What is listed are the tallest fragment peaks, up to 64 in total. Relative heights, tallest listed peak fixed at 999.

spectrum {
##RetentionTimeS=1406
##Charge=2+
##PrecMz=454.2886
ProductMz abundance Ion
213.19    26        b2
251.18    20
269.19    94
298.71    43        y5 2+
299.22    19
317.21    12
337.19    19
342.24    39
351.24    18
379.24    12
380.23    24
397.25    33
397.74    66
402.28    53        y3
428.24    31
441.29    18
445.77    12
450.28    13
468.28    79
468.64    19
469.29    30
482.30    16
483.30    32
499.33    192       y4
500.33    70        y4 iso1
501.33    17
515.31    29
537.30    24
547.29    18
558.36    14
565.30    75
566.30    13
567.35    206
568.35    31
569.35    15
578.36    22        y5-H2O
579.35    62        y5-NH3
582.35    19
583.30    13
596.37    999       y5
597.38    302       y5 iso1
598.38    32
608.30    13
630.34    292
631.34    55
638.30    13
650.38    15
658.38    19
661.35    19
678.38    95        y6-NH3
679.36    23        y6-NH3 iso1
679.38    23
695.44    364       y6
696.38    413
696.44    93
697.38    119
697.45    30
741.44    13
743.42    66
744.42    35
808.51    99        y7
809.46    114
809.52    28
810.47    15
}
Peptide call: VLVPPRNL
Posterior probability: 0.99
Mods: none
Formula: C42H74N12O10
Calculated mass: 906.5651 Da
Cleavages seen: 5 of 7
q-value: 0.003
Source protein: Cell adhesion molecule 1 (CADM1, Q9BY67)
Location: 140-147
Taxon: Homo sapiens
Termini: one end was not made by the enzyme

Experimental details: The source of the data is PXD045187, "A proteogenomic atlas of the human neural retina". Species: Homo sapiens. The sample: material: neural retina; clinical group: healthy (no visual impairment). Protease used: chymotrypsin. Analysis was carried out on timsTOF Pro 2. Fragment masses are of low resolution, good to about 0.5 m/z.